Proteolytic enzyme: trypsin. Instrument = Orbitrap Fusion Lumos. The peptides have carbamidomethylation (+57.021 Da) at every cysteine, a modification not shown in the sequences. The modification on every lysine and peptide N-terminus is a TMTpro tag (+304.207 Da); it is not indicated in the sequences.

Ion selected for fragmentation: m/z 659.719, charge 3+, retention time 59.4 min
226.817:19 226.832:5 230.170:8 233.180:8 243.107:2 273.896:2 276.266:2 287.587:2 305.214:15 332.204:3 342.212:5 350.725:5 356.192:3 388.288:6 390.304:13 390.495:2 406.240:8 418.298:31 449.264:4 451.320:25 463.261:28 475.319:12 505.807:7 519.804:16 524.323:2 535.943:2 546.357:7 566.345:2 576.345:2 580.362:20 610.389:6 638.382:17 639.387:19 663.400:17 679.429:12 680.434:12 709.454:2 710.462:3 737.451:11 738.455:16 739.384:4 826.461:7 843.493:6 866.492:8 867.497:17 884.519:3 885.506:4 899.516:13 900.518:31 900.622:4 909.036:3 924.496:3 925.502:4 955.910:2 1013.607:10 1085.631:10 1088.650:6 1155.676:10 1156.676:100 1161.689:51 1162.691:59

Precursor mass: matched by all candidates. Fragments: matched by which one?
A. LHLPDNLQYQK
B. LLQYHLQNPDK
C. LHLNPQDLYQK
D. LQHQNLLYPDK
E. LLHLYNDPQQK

D.

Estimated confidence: 99%
Interpreted peaks: 305.214 [cleaved tag] | 332.204 [y3(2+)] | 342.212 [b3(2+)] | 356.192 [internal-QNL] | 390.304 [a1] | 406.240 [b4(2+)] | 418.298 [b1] | 451.320 [y1] | 463.261 [b5(2+)] | 519.804 [b6(2+)] | 546.357 [b2] | 566.345 [y2] | 576.345 [b7(2+)] | 663.400 [y3] | 826.461 [y4]